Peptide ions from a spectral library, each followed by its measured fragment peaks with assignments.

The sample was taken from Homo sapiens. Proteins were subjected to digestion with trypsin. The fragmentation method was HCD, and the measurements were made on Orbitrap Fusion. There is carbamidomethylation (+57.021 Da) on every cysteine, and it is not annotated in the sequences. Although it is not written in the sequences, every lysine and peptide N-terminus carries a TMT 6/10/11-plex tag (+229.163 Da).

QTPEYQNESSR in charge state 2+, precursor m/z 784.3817
136.076	31	imm Y
158.093	18	y(1)-NH3
175.119	38	y(1)
175.156	10	?
188.159	11	?
226.270	31	?
227.103	12	internal PE
230.170	88	tag ion
245.123	13	y(2)-NH3
247.195	8	?
330.233	48	a(1)
332.156	10	y(3)-NH3
349.181	31	y(3)
358.228	99	b(1)
415.251	15	?
431.281	22	a(2)
459.275	62	b(2)
518.228	9	internal PEYQ
575.240	9	y(5)-NH3
685.372	46	b(4)
762.366	18	?
775.375	21	precursor-H2O^2
775.868	19	precursor-NH3^2
848.444	23	b(5)
883.390	30	y(7)
976.490	16	b(6)
1091.513	10	?
1092.471	13	y(9)-NH3
1109.485	100	y(9)
1166.505	21	?
1210.522	36	y(10)
1219.582	11	b(8)
1338.589	18	?
1366.596	11	?
1392.612	13	?
1393.604	14	?
1394.607	16	?
1395.648	17	?
1409.640	22	?
1410.633	88	?
Assignment confidence: 0.99

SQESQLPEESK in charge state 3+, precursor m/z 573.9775
199.109	12	?
226.256	20	?
226.288	16	?
227.103	17	?
230.170	100	tag ion
273.213	9	?
301.208	17	?
317.203	8	b(1)
376.275	39	y(1)
430.254	13	?
445.259	25	b(2)
446.261	28	?
463.299	42	y(2)
473.328	8	?
474.333	9	?
477.327	18	?
515.328	9	?
529.838	18	?
530.327	11	?
538.845	15	?
546.324	72	?
558.312	19	?
565.356	12	?
590.410	10	?
592.347	28	y(3)
643.325	8	b(4)-H2O
661.339	25	b(4)
671.394	19	?
678.361	11	?
718.467	11	?
721.391	22	y(4)
761.408	21	?
789.390	41	b(5)
790.408	21	?
818.448	40	y(5)
902.491	10	b(6)
918.551	13	?
989.573	28	?
990.582	62	?
993.579	32	?
Assignment confidence: 0.99

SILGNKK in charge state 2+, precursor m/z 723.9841
157.132	5	?
175.119	9	?
188.159	9	?
226.264	15	?
230.169	100	tag ion
248.180	7	?
287.191	23	?
289.207	6	a(1)
317.201	21	b(1)
352.197	6	?
372.280	16	?
376.275	23	y(1)
400.276	15	?
402.290	7	a(2)
430.285	23	b(2)
447.311	6	?
452.801	7	y(4)^2
515.372	6	a(3)
543.370	15	b(3)
545.357	6	?
560.369	5	?
565.881	8	y(6)^2
580.890	7	?
594.334	14	?
657.447	14	?
714.987	9	?
904.598	28	y(4)
1017.679	14	y(5)
1043.694	6	a(6)
1046.518	15	?
1054.444	6	?
1071.679	8	b(6)
1089.695	8	?
1130.773	8	y(6)
1160.777	7	?
1196.555	5	?
1217.796	20	?
1272.800	5	?
1288.842	37	?
1289.840	82	?
Assignment confidence: 0.90

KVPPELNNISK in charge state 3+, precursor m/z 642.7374
136.075	24	?
226.278	20	?
230.170	100	tag ion
280.220	25	?
294.217	41	b(1)^2
324.155	11	internal PPE
329.243	11	?
329.754	71	?
343.751	57	b(2)^2
370.282	10	?
376.276	33	y(1)
392.274	13	b(3)^2
430.297	10	?
442.323	9	?
463.307	81	y(2)
479.268	21	?
491.329	22	?
493.266	26	?
505.325	79	b(5)^2
535.813	19	?
549.809	21	?
555.406	24	?
561.865	22	b(6)^2
571.364	9	?
576.391	26	y(3)
587.427	54	b(1)
606.348	10	?
618.889	37	b(7)^2
620.861	18	y(9)^2
637.062	16	precursor-NH3^3
658.505	18	a(2)
665.323	9	internal PPELNN
675.911	20	b(8)^2
686.495	40	b(2)
690.433	22	y(4)
804.484	28	y(5)
917.567	13	y(6)
1009.644	11	b(5)
1143.649	9	y(8)
1240.704	17	y(9)
Assignment confidence: 0.99

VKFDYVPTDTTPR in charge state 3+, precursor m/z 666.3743
120.080	6	imm F
136.075	9	imm Y
175.119	13	y(1)
226.278	9	?
230.170	45	tag ion
248.180	16	?
255.144	20	y(2)-NH3
272.172	11	y(2)
301.243	6	a(1)
314.133	7	internal PTD
329.237	7	b(1)
376.275	12	?
430.238	8	?
446.243	27	?
474.263	34	y(4)
474.798	100	b(4)^2
489.357	9	?
508.322	6	?
537.264	8	?
542.333	9	?
556.330	37	b(5)^2
591.866	14	?
605.863	20	b(6)^2
616.310	8	?
652.815	19	?
690.338	6	y(6)
743.362	6	?
745.351	12	?
746.357	13	?
762.426	10	b(9)^2
787.392	35	y(7)
790.467	6	?
873.406	10	?
874.418	15	?
919.995	6	?
920.499	11	?
948.589	11	b(4)
1049.521	16	y(9)
1111.649	9	b(5)
1217.551	10	?
Assignment confidence: 0.99